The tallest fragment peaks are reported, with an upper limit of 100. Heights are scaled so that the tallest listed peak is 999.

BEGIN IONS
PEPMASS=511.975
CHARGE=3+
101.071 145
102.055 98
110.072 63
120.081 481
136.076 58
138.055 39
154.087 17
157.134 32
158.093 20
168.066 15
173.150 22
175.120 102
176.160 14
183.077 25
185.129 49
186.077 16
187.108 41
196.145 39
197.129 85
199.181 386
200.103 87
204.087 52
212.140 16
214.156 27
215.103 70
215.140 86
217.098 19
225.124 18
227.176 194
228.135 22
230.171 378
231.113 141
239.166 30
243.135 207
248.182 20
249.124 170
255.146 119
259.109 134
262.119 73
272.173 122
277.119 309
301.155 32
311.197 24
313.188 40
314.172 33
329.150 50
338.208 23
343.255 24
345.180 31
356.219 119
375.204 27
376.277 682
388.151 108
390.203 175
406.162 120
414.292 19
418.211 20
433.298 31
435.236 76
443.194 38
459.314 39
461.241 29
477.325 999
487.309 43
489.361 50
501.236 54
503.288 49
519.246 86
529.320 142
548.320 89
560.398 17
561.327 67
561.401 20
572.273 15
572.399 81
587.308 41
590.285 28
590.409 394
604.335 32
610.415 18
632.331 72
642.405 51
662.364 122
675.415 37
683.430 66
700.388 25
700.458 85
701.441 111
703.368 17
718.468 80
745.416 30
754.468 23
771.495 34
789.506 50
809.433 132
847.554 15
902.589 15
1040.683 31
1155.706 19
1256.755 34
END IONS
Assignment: LLEFELAQLTK[TMT6plex]
Posterior probability: 0.99
PTMs: a TMT 6/10/11-plex tag on K11 | Chemical formula: C69[13C]4H121N14[15N]O20 | Calculated monoisotopic mass: 1532.9017 Da | Intensity explained: 70% | Observed mass: 1532.903 Da | Residues the ladder does not order: none
Annotated peaks:
477.33,y2
376.28,y1
120.08,Imm-F
590.41,y3
199.18,a2
230.17,cleaved tag
277.12,internal EF
243.14,internal LE
227.18,b2
390.20,internal LEF
249.12,internal EF-CO
101.07,Imm-Q
259.11,internal EF-H2O
406.16,internal EFE
356.22,b3
701.44,y4-NH3
388.15,internal EFE-H2O
102.06,Imm-E
200.10,internal AQ
519.25,internal LEFE
215.14,internal LT
197.13,internal LT-H2O
700.46,y4-H2O
572.40,y3-H2O
718.47,y4
632.33,b5
789.51,y5
185.13,internal LA
503.29,b4
313.19,internal LAQ
459.31,y2-H2O
771.50,y5-H2O
314.17,internal ELA
157.13,internal LA-CO
604.34,a5
745.42,b6
239.17,y2++
461.24,internal FELA
338.21,b3-H2O
225.12,internal LE-H2O
902.59,y6

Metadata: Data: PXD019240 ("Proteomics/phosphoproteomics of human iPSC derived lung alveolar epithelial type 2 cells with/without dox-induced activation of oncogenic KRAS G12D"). Species: Homo sapiens. Experimental condition: strain: iPSC line with NKX2-1 GFP and SFTPC tdTomato reporters; material: iPSC-derived alveolar epithelial type 2 cells; genotype: doxycycline-inducible KRAS G12D in AAVS1; extract: whole proteome; tmt mix: doxycycline vs vehicle. The proteins had been digested by trypsin. Note that the instrument was Q Exactive HF-X. Note that fragments of known charge are reported as if singly charged.